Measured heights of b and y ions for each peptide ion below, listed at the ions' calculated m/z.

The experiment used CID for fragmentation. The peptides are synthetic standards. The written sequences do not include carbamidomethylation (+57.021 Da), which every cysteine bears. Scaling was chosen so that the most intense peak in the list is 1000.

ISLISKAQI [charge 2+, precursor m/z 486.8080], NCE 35
201.123=249 "b(2)"
230.150=1 "y(4)^2"
260.160=25 "y(2)"
273.666=1 "y(5)^2"
314.207=206 "b(3)"
330.208=15 "y(6)^2"
331.198=38 "y(3)"
357.231=5 "b(7)^2"
386.750=268 "y(7)^2"
421.261=265 "b(8)^2"
427.292=313 "b(4)"
430.266=52 "y(8)^2"
459.293=168 "y(4)"
514.324=47 "b(5)"
546.325=1000 "y(5)"
642.419=69 "b(6)"
659.409=634 "y(6)"
713.456=72 "b(7)"
772.493=629 "y(7)"
841.514=231 "b(8)"
859.525=166 "y(8)"

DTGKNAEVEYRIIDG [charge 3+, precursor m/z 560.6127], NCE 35
191.066=136 "y(2)"
217.082=19 "b(2)"
274.103=2 "b(3)"
287.171=3 "y(5)^2"
294.143=2 "b(6)^2"
304.150=26 "y(3)"
358.664=36 "b(7)^2"
368.703=9 "y(6)^2"
402.198=10 "b(4)"
408.198=79 "b(8)^2"
417.234=21 "y(4)"
472.720=100 "b(9)^2"
516.241=12 "b(5)"
547.280=12 "y(9)^2"
554.251=1 "b(10)^2"
573.336=41 "y(5)"
582.798=2 "y(10)^2"
587.278=9 "b(6)"
632.302=130 "b(11)^2"
639.820=3 "y(11)^2"
688.844=193 "b(12)^2"
703.867=5 "y(12)^2"
716.321=101 "b(7)"
732.378=272 "y(13)^2"
736.399=221 "y(6)"
745.386=1000 "b(13)^2"
782.902=2 "y(14)^2"
802.899=263 "b(14)^2"
815.389=51 "b(8)"
865.441=84 "y(7)"
944.432=15 "b(9)"
964.510=17 "y(8)"
1093.552=1 "y(9)"
1107.495=1 "b(10)"
1263.596=1 "b(11)"
1278.632=1 "y(11)"

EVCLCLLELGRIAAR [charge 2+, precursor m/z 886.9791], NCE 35
246.156=2 "y(2)"
317.193=46 "y(3)"
378.746=54 "y(7)^2"
389.149=82 "b(3)"
430.277=102 "y(4)"
443.267=7 "y(8)^2"
499.809=46 "y(9)^2"
502.233=43 "b(4)"
556.351=79 "y(10)^2"
586.378=20 "y(5)"
636.366=77 "y(11)^2"
643.400=66 "y(6)"
662.264=45 "b(5)"
672.344=23 "b(11)^2"
692.908=78 "y(12)^2"
756.484=474 "y(7)"
764.405=69 "b(13)^2"
772.924=243 "y(13)^2"
775.348=58 "b(6)"
822.458=1000 "y(14)^2"
888.432=13 "b(7)"
998.611=57 "y(9)"
1017.474=77 "b(8)"
1111.695=42 "y(10)"
1130.558=30 "b(9)"
1187.580=13 "b(10)"
1271.725=31 "y(11)"
1343.681=100 "b(11)"
1384.809=21 "y(12)"
1456.765=57 "b(12)"
1527.802=93 "b(13)"
1544.840=4 "y(13)"
1598.839=254 "b(14)"

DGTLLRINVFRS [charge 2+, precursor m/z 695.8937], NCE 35
262.151=4 "y(2)"
274.103=7 "b(3)"
368.211=1 "y(6)^2"
385.232=1 "b(7)^2"
387.187=4 "b(4)"
409.219=9 "y(3)"
442.253=1 "b(8)^2"
446.262=3 "y(7)^2"
491.788=4 "b(9)^2"
500.271=4 "b(5)"
502.804=5 "y(8)^2"
508.288=10 "y(4)"
559.346=7 "y(9)^2"
565.322=1 "b(10)^2"
609.870=8 "y(10)^2"
622.331=25 "y(5)"
638.380=1000 "y(11)^2"
643.372=75 "b(11)^2"
656.373=18 "b(6)"
735.415=37 "y(6)"
769.457=12 "b(7)"
883.500=14 "b(8)"
891.516=1 "y(7)"
982.568=28 "b(9)"
1004.600=1 "y(8)"
1117.684=1 "y(9)"
1129.636=21 "b(10)"
1285.738=1 "b(11)"

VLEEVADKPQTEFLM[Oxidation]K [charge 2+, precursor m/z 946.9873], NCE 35
294.148=63 "y(2)"
342.202=36 "b(3)"
407.232=46 "y(3)"
471.245=178 "b(4)"
491.266=29 "b(9)^2"
505.255=2 "y(8)^2"
554.301=154 "y(4)"
555.295=45 "b(10)^2"
569.302=34 "y(9)^2"
570.313=204 "b(5)"
605.819=6 "b(11)^2"
626.816=12 "y(10)^2"
641.350=157 "b(6)"
662.334=41 "y(11)^2"
670.341=35 "b(12)^2"
683.343=49 "y(5)"
711.869=91 "y(12)^2"
756.377=415 "b(7)"
776.390=156 "y(13)^2"
784.391=94 "y(6)"
800.417=40 "b(14)^2"
840.911=189 "y(14)^2"
873.935=17 "b(15)^2"
884.472=150 "b(8)"
897.453=82 "y(15)^2"
912.450=25 "y(7)"
981.525=13 "b(9)"
1009.502=1000 "y(8)"
1109.584=62 "b(10)"
1137.597=597 "y(9)"
1210.631=45 "b(11)"
1252.624=251 "y(10)"
1323.661=379 "y(11)"
1339.674=208 "b(12)"
1422.730=83 "y(12)"
1486.742=105 "b(13)"
1551.772=16 "y(13)"
1599.826=129 "b(14)"
1680.815=14 "y(14)"
1746.862=28 "b(15)"

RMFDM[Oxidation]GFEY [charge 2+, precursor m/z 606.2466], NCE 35
182.081=111 "y(1)"
288.149=3 "b(2)"
311.124=138 "y(2)"
349.143=3 "b(5)^2"
377.654=21 "b(6)^2"
435.217=10 "b(3)"
451.188=258 "b(7)^2"
515.710=1000 "b(8)^2"
550.244=23 "b(4)"
662.249=8 "y(5)"
697.280=179 "b(5)"
754.301=154 "b(6)"
777.276=8 "y(6)"
901.370=656 "b(7)"
924.344=3 "y(7)"
1030.412=562 "b(8)"
1055.385=1 "y(8)"

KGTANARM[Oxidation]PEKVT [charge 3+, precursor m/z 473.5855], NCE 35
186.124=6 "b(2)"
219.134=67 "y(2)"
238.639=1 "y(4)^2"
272.148=3 "b(6)^2"
287.166=3 "y(5)^2"
287.171=3 "b(3)"
347.229=17 "y(3)"
350.198=16 "b(7)^2"
360.683=18 "y(6)^2"
423.716=51 "b(8)^2"
438.734=4 "y(7)^2"
474.253=1 "y(8)^2"
476.271=1 "y(4)"
531.274=24 "y(9)^2"
536.764=214 "b(10)^2"
543.289=10 "b(6)"
566.793=19 "y(10)^2"
573.324=21 "y(5)"
600.811=372 "b(11)^2"
617.316=93 "y(11)^2"
645.827=1000 "y(12)^2"
650.346=313 "b(12)^2"
699.390=1 "b(7)"
720.360=8 "y(6)"
846.425=3 "b(8)"
876.461=1 "y(7)"
1072.520=9 "b(10)"
1200.615=1 "b(11)"

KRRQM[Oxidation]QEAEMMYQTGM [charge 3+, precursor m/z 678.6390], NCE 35
207.080=31 "y(2)"
221.156=9 "b(3)^2"
285.185=14 "b(4)^2"
285.203=14 "b(2)"
308.127=95 "y(3)"
422.732=27 "b(6)^2"
436.186=68 "y(4)"
441.304=26 "b(3)"
487.253=22 "b(7)^2"
569.363=20 "b(4)"
587.293=54 "b(9)^2"
599.249=53 "y(5)"
652.814=141 "b(10)^2"
716.398=17 "b(5)"
718.334=147 "b(11)^2"
730.290=29 "y(6)"
799.865=488 "b(12)^2"
844.457=13 "b(6)"
861.330=31 "y(7)"
863.895=1000 "b(13)^2"
875.357=6 "y(14)^2"
914.419=250 "b(14)^2"
942.929=434 "b(15)^2"
953.407=75 "y(15)^2"
973.500=15 "b(7)"
990.373=13 "y(8)"
1044.537=6 "b(8)"
1061.410=32 "y(9)"
1173.579=3 "b(9)"
1190.453=194 "y(10)"
1318.511=3 "y(11)"

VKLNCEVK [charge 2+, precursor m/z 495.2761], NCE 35
147.113=26 "y(1)"
228.152=132 "b(4)^2"
228.171=132 "b(2)"
246.181=69 "y(2)"
268.131=3 "y(4)^2"
308.168=1 "b(5)^2"
325.152=2 "y(5)^2"
341.255=45 "b(3)"
372.689=13 "b(6)^2"
375.224=14 "y(3)"
381.694=12 "y(6)^2"
422.223=20 "b(7)^2"
445.742=434 "y(7)^2"
455.298=34 "b(4)"
535.254=45 "y(4)"
615.328=8 "b(5)"
649.297=198 "y(5)"
744.371=130 "b(6)"
762.381=1000 "y(6)"
843.439=174 "b(7)"
890.476=14 "y(7)"